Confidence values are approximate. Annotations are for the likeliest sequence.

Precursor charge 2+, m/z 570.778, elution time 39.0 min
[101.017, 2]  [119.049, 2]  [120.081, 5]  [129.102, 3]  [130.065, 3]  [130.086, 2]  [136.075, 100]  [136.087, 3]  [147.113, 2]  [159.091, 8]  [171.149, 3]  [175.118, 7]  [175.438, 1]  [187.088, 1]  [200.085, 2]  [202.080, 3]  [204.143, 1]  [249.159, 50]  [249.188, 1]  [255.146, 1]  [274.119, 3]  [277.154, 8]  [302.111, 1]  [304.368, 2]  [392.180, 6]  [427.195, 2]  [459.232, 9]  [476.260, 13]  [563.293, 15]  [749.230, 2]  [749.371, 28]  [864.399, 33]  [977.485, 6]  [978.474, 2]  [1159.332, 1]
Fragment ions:
175.118 y1 +R
476.260 y4 +PGF
563.293 y5 +S
749.371 y6 +W
864.399 y7 +D
977.485 y8 +L
277.154 b2 +YL
392.180 b3 +D
459.232 y4-NH3
249.159 a2
274.119 WS internal
302.111 DW internal
120.081 immonium F
136.075 immonium Y
159.091 immonium W
Interpretation: YLDWSPGFR
Est. probability: 0.99
PTMs: none; Calculated mass: 1139.5400 Da; Bonds covered: 6 of 8; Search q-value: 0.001; Source protein: TPM domain-containing protein (PCOR1329_LOCUS84138, A0ABN9YBI2); Protein positions: 112-120

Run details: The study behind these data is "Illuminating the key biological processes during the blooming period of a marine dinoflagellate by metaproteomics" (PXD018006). Sample origin: Prorocentrum donghaiense. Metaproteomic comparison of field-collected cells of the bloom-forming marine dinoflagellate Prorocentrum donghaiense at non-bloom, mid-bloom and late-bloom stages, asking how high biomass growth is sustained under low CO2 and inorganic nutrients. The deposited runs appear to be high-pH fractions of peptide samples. Sample conditions: material: cells (field phytoplankton); setting: coastal sea, dinoflagellate bloom area; extract: tryptic peptides, high-pH reversed-phase fraction. Proteins were subjected to digestion with trypsin. The peptide ions were fragmented by HCD; the mass spectrometer was Q Exactive HF.